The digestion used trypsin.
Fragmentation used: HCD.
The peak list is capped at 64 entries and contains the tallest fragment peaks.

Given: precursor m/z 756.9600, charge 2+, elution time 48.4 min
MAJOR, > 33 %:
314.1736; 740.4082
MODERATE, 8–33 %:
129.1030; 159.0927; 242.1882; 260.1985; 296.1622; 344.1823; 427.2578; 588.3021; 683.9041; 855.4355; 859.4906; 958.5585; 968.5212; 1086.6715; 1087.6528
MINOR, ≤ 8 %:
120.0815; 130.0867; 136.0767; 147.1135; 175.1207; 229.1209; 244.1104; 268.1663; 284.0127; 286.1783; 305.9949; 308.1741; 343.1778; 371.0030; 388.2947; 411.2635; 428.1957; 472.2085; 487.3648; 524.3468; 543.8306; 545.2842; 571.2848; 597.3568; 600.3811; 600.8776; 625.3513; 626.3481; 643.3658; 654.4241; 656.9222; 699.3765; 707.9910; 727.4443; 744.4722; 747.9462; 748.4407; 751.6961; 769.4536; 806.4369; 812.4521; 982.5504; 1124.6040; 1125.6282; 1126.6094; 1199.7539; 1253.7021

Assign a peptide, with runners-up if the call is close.
[Acetyl]-ASLLKVDQEVKLK, high, 99%

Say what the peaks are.
147.1135 -> y1 | 260.1985 -> y2 | 388.2947 -> y3 | 487.3648 -> y4 | 744.4722 -> y6 | 859.4906 -> y7 | 958.5585 -> y8 | 1086.6715 -> y9 | 543.8306 -> y9++ | 1199.7539 -> y10 | 600.3811 -> y10++ | 656.9222 -> y11++ | 314.1736 -> b3 | 427.2578 -> b4 | 654.4241 -> b6 | 769.4536 -> b7 | 1125.6282 -> b10 | 1253.7021 -> b11 | 683.9041 -> b12++ | 129.1030 -> y1-H2O | 130.0867 -> y1-NH3 | 242.1882 -> y2-H2O | 727.4443 -> y6-NH3 | 296.1622 -> b3-H2O | 286.1783 -> a3 | 747.9462 -> p-H2O++ | 748.4407 -> p-NH3++ | 229.1209 -> int EV | 472.2085 -> int VDQE | 600.8776 -> y10++ 13C

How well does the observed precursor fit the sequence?
The calculated m/z is 756.9534, so the error is +8.7 ppm.